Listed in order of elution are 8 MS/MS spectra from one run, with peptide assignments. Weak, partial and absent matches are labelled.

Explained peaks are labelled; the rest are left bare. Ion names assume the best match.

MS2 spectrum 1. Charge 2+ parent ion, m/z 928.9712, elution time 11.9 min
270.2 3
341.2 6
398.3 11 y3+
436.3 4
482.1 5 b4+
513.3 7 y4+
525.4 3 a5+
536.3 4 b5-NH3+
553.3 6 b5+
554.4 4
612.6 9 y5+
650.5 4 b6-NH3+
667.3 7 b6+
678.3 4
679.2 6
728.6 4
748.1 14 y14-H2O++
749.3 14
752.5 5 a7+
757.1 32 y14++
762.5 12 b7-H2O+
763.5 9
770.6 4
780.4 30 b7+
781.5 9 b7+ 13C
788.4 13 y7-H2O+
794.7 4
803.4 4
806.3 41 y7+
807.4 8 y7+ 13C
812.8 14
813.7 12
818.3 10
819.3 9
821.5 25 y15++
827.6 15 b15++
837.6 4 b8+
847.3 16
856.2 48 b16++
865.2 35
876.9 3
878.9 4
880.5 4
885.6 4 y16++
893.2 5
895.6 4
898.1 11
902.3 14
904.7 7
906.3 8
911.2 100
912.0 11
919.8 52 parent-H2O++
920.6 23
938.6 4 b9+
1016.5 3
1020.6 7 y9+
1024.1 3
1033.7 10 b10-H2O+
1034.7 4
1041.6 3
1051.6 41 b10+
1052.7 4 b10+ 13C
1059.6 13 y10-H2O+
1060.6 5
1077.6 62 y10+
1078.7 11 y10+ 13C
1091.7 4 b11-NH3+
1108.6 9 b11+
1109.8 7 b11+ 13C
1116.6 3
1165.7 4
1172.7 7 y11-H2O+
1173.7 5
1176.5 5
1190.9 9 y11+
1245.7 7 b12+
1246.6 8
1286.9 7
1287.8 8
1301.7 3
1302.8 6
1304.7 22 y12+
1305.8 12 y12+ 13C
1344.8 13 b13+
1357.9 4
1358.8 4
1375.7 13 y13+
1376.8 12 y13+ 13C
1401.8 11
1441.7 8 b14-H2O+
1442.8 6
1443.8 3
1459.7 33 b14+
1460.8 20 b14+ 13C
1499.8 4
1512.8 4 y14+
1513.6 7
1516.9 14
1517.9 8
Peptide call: SKEHANIGTIGHVDH[Carbamidomethyl]GK
Chance of being right: 0.70

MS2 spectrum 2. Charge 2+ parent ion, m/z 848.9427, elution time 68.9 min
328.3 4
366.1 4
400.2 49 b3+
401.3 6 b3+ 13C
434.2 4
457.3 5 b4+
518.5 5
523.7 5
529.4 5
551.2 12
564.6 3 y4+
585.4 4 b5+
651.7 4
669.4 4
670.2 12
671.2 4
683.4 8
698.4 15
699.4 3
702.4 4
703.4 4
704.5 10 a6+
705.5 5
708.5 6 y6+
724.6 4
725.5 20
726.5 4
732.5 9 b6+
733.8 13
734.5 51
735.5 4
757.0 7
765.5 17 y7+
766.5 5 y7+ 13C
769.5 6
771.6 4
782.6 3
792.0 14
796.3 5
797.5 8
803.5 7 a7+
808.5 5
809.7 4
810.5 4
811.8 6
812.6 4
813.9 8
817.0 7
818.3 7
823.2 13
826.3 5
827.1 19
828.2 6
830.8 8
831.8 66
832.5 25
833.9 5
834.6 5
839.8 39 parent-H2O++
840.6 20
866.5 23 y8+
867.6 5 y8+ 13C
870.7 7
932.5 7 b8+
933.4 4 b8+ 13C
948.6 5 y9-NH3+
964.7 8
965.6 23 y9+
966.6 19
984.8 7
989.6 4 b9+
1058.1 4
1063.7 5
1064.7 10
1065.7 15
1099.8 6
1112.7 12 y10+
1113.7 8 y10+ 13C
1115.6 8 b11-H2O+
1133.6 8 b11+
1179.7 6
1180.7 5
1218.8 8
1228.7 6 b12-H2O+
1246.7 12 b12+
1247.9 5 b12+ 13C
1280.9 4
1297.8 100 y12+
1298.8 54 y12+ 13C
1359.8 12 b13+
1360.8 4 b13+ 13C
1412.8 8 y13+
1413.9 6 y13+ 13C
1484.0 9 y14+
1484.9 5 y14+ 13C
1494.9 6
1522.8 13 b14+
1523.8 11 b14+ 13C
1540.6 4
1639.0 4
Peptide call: [Carbamidomethyl]-RADGQFVTGGSILYR
Chance of being right: 0.40
Other candidates: RAD[Carbamidomethyl]GQFVTGGSILYR, 0.15

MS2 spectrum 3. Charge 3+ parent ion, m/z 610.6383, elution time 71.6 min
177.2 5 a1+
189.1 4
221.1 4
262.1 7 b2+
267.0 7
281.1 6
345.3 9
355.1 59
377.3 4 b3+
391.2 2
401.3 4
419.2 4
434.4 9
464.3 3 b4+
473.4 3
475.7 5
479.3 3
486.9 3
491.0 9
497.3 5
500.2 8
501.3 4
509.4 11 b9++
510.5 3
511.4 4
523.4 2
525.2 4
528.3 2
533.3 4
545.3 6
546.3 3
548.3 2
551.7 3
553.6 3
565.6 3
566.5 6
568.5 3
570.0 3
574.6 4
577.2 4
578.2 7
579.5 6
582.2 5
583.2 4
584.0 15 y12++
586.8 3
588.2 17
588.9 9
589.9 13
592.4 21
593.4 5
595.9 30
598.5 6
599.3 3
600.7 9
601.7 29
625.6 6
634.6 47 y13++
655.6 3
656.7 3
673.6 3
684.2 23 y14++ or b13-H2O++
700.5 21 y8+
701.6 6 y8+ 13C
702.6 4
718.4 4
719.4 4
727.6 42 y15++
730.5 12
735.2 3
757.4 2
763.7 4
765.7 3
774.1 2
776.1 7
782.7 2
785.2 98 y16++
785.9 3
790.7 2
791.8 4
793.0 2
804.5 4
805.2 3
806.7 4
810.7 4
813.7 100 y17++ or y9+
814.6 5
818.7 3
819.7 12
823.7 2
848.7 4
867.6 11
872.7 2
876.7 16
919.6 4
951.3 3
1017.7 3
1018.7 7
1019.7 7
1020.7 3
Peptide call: [Carbamidomethyl]-FGDSVTTDHISPAGAIGK
Chance of being right: 0.60

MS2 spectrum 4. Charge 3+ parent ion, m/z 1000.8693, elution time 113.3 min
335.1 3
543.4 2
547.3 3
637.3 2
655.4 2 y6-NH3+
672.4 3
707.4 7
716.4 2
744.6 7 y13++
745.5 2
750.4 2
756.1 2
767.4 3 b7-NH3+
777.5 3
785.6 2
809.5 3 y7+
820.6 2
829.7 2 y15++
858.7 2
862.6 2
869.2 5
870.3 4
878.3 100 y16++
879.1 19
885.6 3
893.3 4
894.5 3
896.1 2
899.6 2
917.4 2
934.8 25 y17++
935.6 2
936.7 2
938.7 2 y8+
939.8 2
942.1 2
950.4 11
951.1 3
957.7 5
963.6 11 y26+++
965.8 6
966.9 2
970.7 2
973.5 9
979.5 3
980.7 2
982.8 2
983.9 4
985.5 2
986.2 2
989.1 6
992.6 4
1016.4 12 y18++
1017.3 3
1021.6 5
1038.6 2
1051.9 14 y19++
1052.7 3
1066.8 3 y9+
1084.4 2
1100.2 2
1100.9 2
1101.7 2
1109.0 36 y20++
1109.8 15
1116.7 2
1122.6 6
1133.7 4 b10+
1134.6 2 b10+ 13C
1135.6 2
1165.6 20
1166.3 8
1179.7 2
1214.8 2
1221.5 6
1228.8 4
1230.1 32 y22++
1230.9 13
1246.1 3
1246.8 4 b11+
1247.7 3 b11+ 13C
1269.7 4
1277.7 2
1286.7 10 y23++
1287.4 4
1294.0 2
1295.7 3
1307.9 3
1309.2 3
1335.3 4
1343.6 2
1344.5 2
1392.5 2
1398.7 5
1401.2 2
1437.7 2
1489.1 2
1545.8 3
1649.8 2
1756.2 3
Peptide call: LSNNIEIN[Deamidated]AYIPGIGHNLQEHSVVLVR
Chance of being right: 0.75
Other candidates: LSNNIEINAYIPGIGHN[Deamidated]LQEHSVVLVR, 0.15

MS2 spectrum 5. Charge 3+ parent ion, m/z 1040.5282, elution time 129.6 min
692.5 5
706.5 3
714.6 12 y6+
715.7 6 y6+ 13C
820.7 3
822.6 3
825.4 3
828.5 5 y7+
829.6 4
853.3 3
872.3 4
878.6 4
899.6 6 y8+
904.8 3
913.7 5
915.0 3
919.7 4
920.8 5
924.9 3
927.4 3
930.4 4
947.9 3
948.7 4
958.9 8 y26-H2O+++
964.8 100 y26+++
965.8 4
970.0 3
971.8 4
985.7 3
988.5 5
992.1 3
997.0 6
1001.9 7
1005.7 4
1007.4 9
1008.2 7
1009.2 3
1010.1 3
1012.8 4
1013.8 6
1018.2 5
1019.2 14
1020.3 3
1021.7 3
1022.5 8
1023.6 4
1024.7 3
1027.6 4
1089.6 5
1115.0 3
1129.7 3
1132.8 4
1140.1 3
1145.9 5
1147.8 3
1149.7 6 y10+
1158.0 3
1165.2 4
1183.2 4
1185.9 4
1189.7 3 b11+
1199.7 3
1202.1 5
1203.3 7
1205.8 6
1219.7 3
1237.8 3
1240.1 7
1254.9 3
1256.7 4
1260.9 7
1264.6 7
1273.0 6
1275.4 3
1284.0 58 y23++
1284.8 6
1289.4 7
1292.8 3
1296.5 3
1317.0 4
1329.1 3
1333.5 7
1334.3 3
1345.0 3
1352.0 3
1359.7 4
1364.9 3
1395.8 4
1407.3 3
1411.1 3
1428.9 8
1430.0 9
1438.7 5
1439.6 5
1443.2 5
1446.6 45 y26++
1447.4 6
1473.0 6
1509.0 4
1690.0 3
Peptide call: INPEVPVDLVIDHSVQVDSYANPEALER selected as M+1
Chance of being right: 0.45
Other candidates: INPEVPVDLVIDHSVQ[Deamidated]VDSYANPEALER, 0.35

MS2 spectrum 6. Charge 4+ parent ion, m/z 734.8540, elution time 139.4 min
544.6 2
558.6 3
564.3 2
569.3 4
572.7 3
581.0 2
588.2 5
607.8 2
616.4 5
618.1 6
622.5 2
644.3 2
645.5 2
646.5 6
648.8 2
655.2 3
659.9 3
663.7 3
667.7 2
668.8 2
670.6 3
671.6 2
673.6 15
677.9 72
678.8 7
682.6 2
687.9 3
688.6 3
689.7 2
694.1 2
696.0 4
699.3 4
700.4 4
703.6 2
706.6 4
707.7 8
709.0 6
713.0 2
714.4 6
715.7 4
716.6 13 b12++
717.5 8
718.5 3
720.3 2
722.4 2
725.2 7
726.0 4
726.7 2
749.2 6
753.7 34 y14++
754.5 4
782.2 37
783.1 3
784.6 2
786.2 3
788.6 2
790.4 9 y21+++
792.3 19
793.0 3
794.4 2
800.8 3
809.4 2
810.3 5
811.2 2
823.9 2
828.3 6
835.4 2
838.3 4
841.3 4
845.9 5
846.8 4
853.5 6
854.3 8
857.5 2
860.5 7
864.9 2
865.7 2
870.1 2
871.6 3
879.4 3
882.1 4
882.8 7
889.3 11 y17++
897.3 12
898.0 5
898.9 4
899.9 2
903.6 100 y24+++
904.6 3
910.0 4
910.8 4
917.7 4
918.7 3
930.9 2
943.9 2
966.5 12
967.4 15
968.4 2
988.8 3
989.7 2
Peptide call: NDPELGK[Carbamidomethyl]YWASLGDVFVNDAFGTAHR
Chance of being right: 0.20
Other candidates: [Carbamidomethyl]-NDPELGKYWASLGDVFVNDAFGTAHR, 0.20; NDPELGKYWASLGDVFVNDAFGTAH[Carbamidomethyl]R, 0.15; NDPELGKYWASLGDVFVND[Carbamidomethyl]AFGTAHR, 0.05

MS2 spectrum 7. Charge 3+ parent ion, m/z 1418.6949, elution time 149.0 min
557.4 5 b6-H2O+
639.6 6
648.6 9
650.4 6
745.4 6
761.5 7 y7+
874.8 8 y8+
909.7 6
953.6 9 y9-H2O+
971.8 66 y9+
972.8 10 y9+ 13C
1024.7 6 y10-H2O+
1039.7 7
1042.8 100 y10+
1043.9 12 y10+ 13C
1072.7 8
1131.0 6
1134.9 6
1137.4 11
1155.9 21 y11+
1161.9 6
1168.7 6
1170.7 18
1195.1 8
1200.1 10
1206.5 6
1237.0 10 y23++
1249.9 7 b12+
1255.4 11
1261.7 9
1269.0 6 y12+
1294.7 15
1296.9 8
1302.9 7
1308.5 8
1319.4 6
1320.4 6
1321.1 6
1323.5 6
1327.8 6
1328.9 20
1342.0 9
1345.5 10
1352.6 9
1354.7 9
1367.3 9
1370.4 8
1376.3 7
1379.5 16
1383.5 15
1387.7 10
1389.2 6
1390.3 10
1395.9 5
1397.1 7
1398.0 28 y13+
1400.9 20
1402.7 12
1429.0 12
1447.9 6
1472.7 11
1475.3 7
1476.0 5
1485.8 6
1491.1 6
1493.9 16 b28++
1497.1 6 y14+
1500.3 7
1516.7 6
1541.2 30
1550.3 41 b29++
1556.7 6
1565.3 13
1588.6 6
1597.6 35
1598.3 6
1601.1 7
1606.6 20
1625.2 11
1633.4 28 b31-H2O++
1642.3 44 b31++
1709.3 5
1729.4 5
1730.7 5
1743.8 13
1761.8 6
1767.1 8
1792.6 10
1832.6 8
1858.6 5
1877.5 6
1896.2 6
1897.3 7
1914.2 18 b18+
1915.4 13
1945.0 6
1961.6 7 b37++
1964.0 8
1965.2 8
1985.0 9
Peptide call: TTDVTGVVHLPEGTEM[Oxidation]VMPGDN[Deamidated]VEMTVELIAPIAIEDGTR
Chance of being right: 0.40
Other candidates: TTDVTGVVHLPEGTEMVM[Oxidation]PGDN[Deamidated]VEMTVELIAPIAIEDGTR, 0.30; TTDVTGVVH[Oxidation]LPEGTEMVMPGDN[Deamidated]VEMTVELIAPIAIEDGTR, 0.05

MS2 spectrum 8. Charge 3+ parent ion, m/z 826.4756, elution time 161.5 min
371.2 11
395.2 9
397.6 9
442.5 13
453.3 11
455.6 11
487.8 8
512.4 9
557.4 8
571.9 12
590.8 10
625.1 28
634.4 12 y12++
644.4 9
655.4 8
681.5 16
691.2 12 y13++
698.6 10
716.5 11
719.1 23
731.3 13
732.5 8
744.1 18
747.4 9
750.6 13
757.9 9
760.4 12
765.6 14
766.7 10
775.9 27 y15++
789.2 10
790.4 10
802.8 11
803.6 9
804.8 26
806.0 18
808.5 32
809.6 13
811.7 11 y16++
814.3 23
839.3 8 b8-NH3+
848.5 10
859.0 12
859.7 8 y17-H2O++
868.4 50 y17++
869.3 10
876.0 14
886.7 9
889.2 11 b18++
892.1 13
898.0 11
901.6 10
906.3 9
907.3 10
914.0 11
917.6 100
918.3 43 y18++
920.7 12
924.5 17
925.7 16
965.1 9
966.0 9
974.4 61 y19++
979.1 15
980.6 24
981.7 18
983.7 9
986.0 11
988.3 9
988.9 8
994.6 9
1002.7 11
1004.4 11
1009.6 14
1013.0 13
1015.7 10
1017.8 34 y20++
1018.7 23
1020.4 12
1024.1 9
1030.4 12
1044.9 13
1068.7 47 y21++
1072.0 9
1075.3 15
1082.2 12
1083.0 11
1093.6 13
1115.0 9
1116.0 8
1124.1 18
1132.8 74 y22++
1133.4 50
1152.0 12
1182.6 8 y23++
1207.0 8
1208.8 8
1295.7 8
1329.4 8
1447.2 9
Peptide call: LVETSLVNAIGISVAHTALN[Deamidated]LNVK
Chance of being right: 0.45
Other candidates: LVETSLVNAIGISVAHTALNLN[Deamidated]VK, 0.35

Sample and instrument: The sample material stems from Staphylococcus aureus subsp. aureus str. Newman. enzyme=trypsin. Ion dissociation was performed by CID. Fragment m/z values are accurate only to about 0.5.